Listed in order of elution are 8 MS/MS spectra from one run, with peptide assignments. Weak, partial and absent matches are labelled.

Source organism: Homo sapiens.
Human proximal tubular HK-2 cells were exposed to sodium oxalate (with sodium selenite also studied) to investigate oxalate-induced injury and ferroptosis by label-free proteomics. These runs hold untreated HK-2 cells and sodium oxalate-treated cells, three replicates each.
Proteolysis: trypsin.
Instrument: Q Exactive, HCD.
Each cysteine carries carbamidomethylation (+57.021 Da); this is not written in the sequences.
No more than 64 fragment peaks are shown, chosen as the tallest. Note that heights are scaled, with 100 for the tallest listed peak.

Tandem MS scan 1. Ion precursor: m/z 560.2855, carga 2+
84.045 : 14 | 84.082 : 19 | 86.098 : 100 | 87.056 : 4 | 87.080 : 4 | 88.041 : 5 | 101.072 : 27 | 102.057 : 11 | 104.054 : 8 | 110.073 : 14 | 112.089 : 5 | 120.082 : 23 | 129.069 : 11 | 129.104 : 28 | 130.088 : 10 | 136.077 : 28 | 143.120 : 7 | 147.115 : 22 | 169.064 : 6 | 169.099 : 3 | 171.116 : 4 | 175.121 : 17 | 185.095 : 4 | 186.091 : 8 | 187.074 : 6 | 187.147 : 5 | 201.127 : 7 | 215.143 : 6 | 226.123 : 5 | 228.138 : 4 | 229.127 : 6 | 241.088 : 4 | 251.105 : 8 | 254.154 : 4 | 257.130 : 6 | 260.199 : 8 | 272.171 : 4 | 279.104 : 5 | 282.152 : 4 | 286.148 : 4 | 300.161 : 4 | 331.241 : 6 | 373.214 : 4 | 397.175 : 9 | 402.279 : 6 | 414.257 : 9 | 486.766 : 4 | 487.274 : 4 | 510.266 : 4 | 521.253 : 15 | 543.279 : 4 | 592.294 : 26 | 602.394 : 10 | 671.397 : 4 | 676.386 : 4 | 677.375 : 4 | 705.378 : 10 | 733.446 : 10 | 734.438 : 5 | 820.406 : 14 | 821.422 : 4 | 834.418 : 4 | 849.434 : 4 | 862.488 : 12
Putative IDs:
  EGLDLASCVR, probability 0.99
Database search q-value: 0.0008
Taxon: Homo sapiens
Observed mass: 1118.556 Da
Assignments: 84.045: imm(E-H2O); 86.098: imm(L/I); 88.041: imm(D); 102.057: a1; 112.089: imm(R-NH3); 169.064: b2-H2O; 175.121: y1; 187.074: b2; 300.161: b3; 397.175: b4-H2O; 510.266: b5-H2O; 521.253: y4; 592.294: y5; 705.378: y6; 820.406: y7

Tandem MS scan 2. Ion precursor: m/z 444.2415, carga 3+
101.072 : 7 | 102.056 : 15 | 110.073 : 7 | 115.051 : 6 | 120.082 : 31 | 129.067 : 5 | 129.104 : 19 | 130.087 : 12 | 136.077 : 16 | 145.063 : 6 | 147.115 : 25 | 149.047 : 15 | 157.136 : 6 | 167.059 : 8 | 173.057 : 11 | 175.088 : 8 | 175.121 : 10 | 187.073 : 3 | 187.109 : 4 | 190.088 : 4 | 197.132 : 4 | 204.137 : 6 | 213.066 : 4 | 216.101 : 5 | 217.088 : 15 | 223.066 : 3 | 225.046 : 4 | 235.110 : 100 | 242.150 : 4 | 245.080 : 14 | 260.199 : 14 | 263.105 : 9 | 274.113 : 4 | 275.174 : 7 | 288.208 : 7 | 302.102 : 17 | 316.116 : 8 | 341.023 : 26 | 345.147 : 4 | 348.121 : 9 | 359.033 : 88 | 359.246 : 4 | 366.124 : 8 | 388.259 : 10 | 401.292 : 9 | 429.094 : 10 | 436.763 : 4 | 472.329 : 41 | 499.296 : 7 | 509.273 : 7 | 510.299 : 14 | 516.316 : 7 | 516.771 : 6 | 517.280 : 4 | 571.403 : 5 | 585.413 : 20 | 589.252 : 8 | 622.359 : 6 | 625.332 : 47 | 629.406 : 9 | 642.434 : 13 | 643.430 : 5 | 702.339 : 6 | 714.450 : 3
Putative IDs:
  GGALCHILGAAYK, probability 0.70
  none of these, probability 0.30
Observed mass: 1329.703 Da
Assignments: 110.073: imm(H); 115.051: b2; 129.104: y1-H2O; 130.087: y1-NH3; 136.077: imm(Y); 147.115: y1; 509.273: y5; 516.771: y9(2+); 622.359: y6

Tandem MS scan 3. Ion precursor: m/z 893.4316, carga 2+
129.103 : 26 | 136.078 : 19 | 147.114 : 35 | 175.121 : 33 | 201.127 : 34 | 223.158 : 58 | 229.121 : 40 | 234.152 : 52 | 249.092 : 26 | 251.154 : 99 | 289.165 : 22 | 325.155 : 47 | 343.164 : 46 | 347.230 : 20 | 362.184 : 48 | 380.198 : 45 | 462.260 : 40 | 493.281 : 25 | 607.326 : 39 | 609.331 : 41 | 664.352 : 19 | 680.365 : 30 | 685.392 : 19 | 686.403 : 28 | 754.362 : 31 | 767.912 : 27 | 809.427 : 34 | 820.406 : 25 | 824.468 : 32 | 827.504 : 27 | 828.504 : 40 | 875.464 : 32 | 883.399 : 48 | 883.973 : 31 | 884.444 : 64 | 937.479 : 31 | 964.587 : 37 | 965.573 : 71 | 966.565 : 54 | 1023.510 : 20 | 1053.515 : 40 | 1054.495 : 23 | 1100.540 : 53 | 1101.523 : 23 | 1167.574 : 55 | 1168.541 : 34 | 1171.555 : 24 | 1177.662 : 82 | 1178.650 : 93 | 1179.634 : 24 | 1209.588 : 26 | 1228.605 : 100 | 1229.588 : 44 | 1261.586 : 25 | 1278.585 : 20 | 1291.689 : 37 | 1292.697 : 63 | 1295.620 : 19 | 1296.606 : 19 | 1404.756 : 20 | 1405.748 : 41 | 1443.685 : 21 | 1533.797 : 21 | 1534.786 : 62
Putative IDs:
  IDNSQGAYQEAFDISK, probability 0.99
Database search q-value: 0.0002
Taxon: Homo sapiens
Observed mass: 1784.849 Da
Assignments: 129.103: y1-H2O; 136.078: imm(Y); 147.114: y1; 201.127: a2; 229.121: b2; 325.155: b3-H2O; 343.164: b3; 347.230: y3; 462.260: y4; 609.331: y5; 680.365: y6; 809.427: y7; 937.479: y8; 1100.540: y9; 1171.555: y10; 1228.605: y11; 1443.685: y13

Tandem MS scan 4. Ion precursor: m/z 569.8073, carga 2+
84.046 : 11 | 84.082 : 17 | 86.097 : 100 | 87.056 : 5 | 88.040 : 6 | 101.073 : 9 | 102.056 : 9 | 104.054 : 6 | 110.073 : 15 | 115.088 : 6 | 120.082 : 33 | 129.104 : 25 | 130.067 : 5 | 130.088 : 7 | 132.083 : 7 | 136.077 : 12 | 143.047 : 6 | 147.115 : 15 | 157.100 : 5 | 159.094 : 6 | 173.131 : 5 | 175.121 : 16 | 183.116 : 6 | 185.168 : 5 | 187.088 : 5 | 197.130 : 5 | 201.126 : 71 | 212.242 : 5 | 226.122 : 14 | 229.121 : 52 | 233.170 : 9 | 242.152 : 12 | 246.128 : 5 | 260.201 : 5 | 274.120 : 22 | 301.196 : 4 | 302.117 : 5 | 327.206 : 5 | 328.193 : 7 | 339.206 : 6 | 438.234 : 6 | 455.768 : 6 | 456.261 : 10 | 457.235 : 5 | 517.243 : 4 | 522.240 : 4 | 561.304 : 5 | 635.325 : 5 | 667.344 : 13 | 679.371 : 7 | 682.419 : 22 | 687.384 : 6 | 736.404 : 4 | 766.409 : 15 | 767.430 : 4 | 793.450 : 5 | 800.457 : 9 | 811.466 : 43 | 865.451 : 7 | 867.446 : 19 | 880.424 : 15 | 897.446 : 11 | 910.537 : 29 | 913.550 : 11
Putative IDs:
  GALMVYDITR, probability 0.75
  none of these, probability 0.25
Observed mass: 1137.600 Da
Assignments: 86.097: imm(L/I); 88.040: imm(D); 101.073: a2; 104.054: imm(M); 136.077: imm(Y); 175.121: y1; 242.152: b3; 635.325: b6; 667.344: y5; 766.409: y6; 880.424: y7-NH3; 897.446: y7

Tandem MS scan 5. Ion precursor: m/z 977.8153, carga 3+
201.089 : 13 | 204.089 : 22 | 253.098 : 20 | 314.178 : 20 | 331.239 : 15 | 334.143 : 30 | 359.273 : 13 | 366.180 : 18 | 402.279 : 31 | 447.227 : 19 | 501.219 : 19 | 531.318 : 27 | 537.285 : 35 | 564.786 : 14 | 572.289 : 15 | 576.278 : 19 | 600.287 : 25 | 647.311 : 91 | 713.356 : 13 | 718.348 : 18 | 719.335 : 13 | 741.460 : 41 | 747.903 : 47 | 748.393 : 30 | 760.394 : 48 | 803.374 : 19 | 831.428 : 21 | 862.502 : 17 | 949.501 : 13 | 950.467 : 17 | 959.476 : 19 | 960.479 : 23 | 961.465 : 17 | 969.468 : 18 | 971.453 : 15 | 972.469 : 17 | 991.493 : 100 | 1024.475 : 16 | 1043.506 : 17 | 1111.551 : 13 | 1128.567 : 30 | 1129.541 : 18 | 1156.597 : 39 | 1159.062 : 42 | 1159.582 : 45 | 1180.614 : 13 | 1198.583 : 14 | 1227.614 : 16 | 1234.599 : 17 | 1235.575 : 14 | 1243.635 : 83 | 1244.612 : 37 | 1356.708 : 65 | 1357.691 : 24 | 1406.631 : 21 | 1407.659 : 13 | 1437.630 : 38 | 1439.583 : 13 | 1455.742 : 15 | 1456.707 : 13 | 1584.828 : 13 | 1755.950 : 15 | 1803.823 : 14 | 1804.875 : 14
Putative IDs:
  DHLTAATHWASMDPAVVHPELN[Deamidated]GAAYR, probability 0.85
  none of these, probability 0.15
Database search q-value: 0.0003
Taxon: Homo sapiens
Observed mass: 2930.424 Da
Assignments: 253.098: b2; 366.180: b3; 537.285: y5; 564.786: y10(2+); 747.903: y14(2+); 803.374: b15(2+); 991.493: y9; 1111.551: y20(2+); 1128.567: y10; 1227.614: y11; 1437.630: b13; 1803.823: b17

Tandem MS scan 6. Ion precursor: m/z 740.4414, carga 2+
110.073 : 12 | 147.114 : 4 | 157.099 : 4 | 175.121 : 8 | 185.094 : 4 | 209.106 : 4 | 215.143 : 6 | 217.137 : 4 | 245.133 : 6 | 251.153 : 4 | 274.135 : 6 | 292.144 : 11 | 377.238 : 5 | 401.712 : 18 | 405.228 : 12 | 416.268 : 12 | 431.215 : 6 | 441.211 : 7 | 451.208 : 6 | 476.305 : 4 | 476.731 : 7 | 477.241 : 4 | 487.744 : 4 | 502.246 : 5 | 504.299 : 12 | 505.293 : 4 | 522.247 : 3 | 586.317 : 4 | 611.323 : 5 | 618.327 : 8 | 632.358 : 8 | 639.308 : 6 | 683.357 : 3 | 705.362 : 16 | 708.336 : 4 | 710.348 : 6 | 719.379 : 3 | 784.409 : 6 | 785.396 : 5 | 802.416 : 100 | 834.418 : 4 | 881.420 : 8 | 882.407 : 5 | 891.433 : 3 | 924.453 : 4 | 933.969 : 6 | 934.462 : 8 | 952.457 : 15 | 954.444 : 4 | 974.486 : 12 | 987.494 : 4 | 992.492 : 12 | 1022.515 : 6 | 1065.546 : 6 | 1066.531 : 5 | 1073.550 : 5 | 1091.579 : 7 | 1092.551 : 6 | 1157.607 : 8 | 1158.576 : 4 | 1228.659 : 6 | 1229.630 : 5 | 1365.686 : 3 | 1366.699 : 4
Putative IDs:
  TTGHNVADLVVILK, probability 0.35
  none of these, probability 0.65
Observed mass: 1478.868 Da
Assignments: 110.073: imm(H); 147.114: y1; 185.094: b2-H2O; 891.433: b9-H2O

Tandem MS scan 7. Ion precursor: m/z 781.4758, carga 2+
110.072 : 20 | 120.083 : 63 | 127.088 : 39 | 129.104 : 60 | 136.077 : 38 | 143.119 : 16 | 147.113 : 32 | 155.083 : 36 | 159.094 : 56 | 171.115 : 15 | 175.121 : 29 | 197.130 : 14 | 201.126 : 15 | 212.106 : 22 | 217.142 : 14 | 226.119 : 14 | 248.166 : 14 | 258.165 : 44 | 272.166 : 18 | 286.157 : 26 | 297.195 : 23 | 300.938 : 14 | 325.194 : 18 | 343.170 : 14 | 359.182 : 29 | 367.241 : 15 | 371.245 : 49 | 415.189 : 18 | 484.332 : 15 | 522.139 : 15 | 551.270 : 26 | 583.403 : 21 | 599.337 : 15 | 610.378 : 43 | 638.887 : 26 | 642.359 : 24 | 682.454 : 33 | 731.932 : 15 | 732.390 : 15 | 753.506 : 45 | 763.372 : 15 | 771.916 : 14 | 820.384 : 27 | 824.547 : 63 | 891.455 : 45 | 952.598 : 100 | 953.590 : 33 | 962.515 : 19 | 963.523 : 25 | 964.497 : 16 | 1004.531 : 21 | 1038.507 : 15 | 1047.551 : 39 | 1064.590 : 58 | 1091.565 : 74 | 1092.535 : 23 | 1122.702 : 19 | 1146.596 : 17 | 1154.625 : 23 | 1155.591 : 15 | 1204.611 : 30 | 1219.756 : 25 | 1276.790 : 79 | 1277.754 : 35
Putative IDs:
  VWGPGLQAAVVLPVR, probability 0.99
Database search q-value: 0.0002
Taxon: Homo sapiens
Observed mass: 1560.937 Da
Assignments: 159.094: imm(W); 175.121: y1; 212.106: GPG internal; 258.165: a2; 286.157: b2; 343.170: b3; 371.245: y3; 484.332: y4; 583.403: y5; 610.378: y12(2+); 638.887: y13(2+); 682.454: y6; 731.932: y14(2+); 753.506: y7; 824.547: y8; 952.598: y9; 962.515: b10-NH3; 1122.702: y11; 1219.756: y12; 1276.790: y13

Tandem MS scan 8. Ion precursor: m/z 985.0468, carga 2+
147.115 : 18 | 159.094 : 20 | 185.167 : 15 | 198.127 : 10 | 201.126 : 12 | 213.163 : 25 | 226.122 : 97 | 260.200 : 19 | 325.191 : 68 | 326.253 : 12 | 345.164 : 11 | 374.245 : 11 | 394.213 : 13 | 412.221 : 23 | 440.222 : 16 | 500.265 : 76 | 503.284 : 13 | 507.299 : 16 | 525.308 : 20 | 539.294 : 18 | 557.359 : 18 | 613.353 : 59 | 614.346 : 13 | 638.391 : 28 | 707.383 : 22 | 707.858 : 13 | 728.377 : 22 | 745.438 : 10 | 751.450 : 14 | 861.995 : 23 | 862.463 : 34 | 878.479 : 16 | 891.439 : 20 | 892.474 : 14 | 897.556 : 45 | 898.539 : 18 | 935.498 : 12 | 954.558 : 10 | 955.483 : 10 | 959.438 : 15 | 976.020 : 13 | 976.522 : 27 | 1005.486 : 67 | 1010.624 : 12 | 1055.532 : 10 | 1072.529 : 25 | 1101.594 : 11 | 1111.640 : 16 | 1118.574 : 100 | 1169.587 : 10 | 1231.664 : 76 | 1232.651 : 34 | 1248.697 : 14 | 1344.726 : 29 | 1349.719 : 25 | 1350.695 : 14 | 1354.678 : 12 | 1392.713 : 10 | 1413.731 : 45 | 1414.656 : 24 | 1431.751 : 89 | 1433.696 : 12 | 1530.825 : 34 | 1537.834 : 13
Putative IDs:
  VFWGSGSHTLPALLENLK, probability 0.80
  none of these, probability 0.20
Observed mass: 1968.079 Da
Assignments: 147.115: y1; 159.094: imm(W); 260.200: y2; 374.245: y3; 503.284: y4; 897.556: y8; 935.498: y17(2+); 959.438: b9; 976.020: precursor-H2O(2+); 976.522: precursor-NH3(2+); 1010.624: y9; 1072.529: b10; 1169.587: b11